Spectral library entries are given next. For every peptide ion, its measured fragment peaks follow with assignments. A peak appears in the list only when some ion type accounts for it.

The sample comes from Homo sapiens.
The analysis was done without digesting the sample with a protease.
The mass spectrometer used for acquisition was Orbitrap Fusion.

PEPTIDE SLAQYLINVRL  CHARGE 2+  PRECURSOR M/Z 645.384
132.102[3] [y1], 136.076[9] [imm(Y)], 173.129[15] [a2], 201.123[12] [b2], 288.203[4] [y2], 501.315[10] [y4], 545.325[5] [y9^2+], 563.281[4] [b5], 579.834[5] [b10^2+], 614.401[20] [y5],
727.483[19] [y6], 890.547[37] [y7], 1002.563[6] [b9], 1018.606[9] [y8], 1089.643[10] [y9], 1289.757[100] [precursor]
Chance of being right: 0.99

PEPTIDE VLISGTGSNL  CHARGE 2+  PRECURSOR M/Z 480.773
86.096[100] [imm(L/I)], 87.055[10] [imm(N)], 132.102[19] [y1], 185.165[38] [a2], 213.160[38] [b2], 229.119[7] [y2-17], 246.145[7] [y2], 326.244[10] [b3], 413.277[6] [b4], 548.269[6] [y6],
571.347[7] [b6], 617.289[5] [y7-18], 618.275[7] [y7-17], 635.300[21] [y7], 697.385[5] [b8-18], 730.376[5] [y8-18], 748.384[22] [y8], 811.430[14] [b9-18], 812.419[8] [b9-17], 829.440[22] [b9],
960.537[14] [precursor]
Chance of being right: 0.99

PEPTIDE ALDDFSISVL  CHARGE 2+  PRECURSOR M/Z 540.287
86.097[90] [imm(L/I)], 120.082[25] [imm(F)], 132.103[81] [y1], 157.135[29] [a2], 159.114[15] [int SV-28], 185.130[14] [b2], 187.109[10] [int SV], 231.172[17] [y2], 318.204[12] [y3], 378.133[9] [int DDF],
415.186[9] [b4], 518.323[17] [y5], 534.261[11] [a5], 562.257[19] [b5], 649.286[21] [b6], 744.362[16] [b7-18], 762.372[24] [b7], 831.395[34] [b8-18], 849.406[14] [b8], 930.464[100] [b9-18],
948.476[25] [b9]
Chance of being right: 0.99